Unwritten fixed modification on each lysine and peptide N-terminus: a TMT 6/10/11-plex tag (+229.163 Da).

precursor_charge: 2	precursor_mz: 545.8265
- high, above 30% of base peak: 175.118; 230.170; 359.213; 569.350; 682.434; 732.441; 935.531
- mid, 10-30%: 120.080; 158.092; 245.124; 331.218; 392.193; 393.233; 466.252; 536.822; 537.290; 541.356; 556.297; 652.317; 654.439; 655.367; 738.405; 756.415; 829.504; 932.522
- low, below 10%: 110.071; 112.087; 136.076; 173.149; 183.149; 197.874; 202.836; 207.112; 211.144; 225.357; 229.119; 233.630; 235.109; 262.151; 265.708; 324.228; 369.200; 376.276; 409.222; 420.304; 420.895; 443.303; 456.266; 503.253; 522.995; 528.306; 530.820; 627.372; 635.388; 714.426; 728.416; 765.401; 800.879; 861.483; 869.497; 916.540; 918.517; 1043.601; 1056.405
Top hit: EPLLFSR
Reliability: 99%
Modifications: only the fixed ones; Chemical formula: C48[13C]4H84N11[15N]O13; Theoretical neutral mass: 1089.6385 Da; Error: -0.1 ppm; Bonds covered: 6 of 6; Protein match: LIM domain kinase 2 (LIMK2, A0A8I3PJN3)
Fragment annotation: 732.441 [y6], 359.213 [b1], 682.434 [b4], 569.350 [b3], 230.170 [whole tag], 175.118 [y1], 331.218 [a1], 120.080 [imm(F)], 536.822 [prec-H2O++], 829.504 [b5], 245.124 [y2-NH3], 541.356 [a3], 392.193 [y3-NH3], 158.092 [y1-NH3], 654.439 [a4], 324.228 [internal PLL], 456.266 [b2], 211.144 [internal PL], 916.540 [b6], 183.149 [internal PL-CO], 714.426 [y6-H2O], 262.151 [y2], 635.388 [y5], 207.112 [internal FS-CO], 409.222 [y3], 112.087 [imm(R-NH3)], 235.109 [internal FS]

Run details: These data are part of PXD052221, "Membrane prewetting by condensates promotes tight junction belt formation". This sample is of Canis lupus familiaris origin. Time-resolved APEX2 proximity proteomics of ZO-1 in MDCK-II cells after a calcium switch, to follow how tight junction composition changes during belt assembly. Samples are compared with the calcium-depleted state (time zero) using TMT10plex labelling. The peptides come from proteins digested with trypsin. Analysis was carried out on Orbitrap Fusion Lumos.